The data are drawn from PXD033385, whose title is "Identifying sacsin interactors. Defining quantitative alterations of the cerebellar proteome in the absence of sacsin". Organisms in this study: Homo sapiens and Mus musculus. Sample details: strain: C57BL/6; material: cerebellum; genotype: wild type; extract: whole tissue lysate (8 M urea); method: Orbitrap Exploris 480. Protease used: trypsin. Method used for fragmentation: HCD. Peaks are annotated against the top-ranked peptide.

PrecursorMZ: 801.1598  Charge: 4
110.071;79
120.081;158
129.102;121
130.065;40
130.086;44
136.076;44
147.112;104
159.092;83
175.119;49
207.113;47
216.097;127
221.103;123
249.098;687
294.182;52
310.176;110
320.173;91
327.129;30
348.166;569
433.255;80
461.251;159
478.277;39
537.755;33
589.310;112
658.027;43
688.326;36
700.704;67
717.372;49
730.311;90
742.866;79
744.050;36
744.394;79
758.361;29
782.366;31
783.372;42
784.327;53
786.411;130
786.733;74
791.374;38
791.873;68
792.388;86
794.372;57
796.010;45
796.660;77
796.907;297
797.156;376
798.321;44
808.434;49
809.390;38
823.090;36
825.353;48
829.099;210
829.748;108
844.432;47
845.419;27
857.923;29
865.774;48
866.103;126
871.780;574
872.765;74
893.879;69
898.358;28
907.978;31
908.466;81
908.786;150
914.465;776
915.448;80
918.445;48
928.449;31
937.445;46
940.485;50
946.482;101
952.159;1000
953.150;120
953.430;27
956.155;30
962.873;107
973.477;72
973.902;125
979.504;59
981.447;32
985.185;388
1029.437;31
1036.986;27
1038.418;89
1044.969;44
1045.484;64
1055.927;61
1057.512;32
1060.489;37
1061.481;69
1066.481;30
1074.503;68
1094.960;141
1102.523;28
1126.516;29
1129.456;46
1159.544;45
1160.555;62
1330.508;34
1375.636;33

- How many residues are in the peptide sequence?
  Its length is 26 residues.

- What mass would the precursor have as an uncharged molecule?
  It comes to 3200.610 Da, via (m/z − 1.00728) × 4.

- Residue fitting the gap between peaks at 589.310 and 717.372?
  Peak-to-peak difference 128.062; matches glutamine (Q), residue mass 128.059.

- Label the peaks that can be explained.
  175.119 y(1) +R, 744.394 y(12)^2+, 808.434 y(13)^2+ +Q, 907.978 y(15)^2+ +QA, 700.704 y(17)^3+ +ER, 786.411 y(19)^3+ +QE, 829.099 y(20)^3+ +Q, 871.780 y(21)^3+ +Q, 914.465 y(22)^3+ +Q, 952.159 y(23)^3+ +L, 985.185 y(24)^3+ +V, 249.098 b(2) +[Gln->pyro-Glu]-QH, 348.166 b(3) +V, 461.251 b(4) +L, 589.310 b(5) +Q, 717.372 b(6) +Q, 845.419 b(7) +Q, 973.477 b(8) +Q, 1102.523 b(9) +E, 758.361 b(12)^2+ +ERQ, 857.923 b(14)^2+ +AQ, 221.103 a(2), 320.173 a(3), 433.255 a(4), 796.660 parent-H2O^4+, 796.907 parent-NH3^4+, 478.277 internal-HVLQ, 110.071 imm(H), 120.081 imm(F), 797.156 parent-NH3^4+ isotope

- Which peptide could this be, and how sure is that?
  [Gln->pyro-Glu]-QHVLQQQQEERQAQFALQREQLAQQR (0.99)

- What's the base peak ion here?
  The peak at m/z 952.159 is assigned to y(23)^3+, which represents the last 23 residues (LQQQQEERQAQFALQREQLAQQR), charge 3+.

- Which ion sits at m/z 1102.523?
  The peak at m/z 1102.523 is b(9): the first 9 residues (QHVLQQQQE), charge 1+.

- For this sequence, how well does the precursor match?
  Calculated m/z 801.1620 implies an error of -2.7 ppm.

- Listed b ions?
  b2, b3, b4, b5, b6, b7, b8, b9, b12 and b14.